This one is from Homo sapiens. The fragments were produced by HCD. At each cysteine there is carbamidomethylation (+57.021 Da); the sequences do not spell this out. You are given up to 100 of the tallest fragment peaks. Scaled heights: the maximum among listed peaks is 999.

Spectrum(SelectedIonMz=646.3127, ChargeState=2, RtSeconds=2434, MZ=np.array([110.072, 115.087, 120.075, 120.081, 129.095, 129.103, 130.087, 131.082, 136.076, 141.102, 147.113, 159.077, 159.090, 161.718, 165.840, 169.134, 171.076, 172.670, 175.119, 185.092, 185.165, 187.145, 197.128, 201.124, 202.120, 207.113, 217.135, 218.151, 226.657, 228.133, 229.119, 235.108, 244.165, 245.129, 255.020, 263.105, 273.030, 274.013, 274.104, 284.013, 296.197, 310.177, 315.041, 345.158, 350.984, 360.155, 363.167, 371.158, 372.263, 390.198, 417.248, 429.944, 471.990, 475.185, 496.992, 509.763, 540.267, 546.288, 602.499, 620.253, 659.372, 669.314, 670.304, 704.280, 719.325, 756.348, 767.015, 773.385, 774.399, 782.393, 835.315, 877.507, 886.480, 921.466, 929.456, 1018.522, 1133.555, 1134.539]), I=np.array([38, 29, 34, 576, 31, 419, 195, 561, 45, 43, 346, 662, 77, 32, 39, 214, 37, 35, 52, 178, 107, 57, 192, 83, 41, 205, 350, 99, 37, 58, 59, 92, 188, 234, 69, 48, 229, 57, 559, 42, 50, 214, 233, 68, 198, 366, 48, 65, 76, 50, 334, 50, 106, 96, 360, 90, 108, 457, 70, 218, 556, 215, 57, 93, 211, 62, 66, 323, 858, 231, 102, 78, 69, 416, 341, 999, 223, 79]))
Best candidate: SADPFDLEAQAK
Probability correct: 0.99
Also possible: none close
Modifications: none
Molecular formula: C56H86N14O21
Mass error: +1.3 ppm
Matched intensity: 60%
Source protein: Protein DDI1 homolog 2 (DDI2, Q5TDH0)
Species: Homo sapiens
Order not fixed by the main ion series: S1-A2, A9-Q10
Explained peaks:
* 147.11 = y1
* 218.15 = y2
* 417.25 = y4
* 546.29 = y5
* 659.37 = y6
* 774.40 = y7
* 921.47 = y8
* 1018.52 = y9
* 509.76 = y9^2
* 1133.56 = y10
* 159.08 = b2
* 274.10 = b3
* 371.16 = b4
* 129.10 = y1-18
* 130.09 = y1-17
* 201.12 = y2-17
* 131.08 = a2
* 217.14 = internal PF-28
* 229.12 = internal DL
* 235.11 = internal FD-28
* 245.13 = internal PF
* 263.11 = internal FD
* 360.16 = internal DPF
* 475.19 = internal DPFD
* 120.08 = Imm-F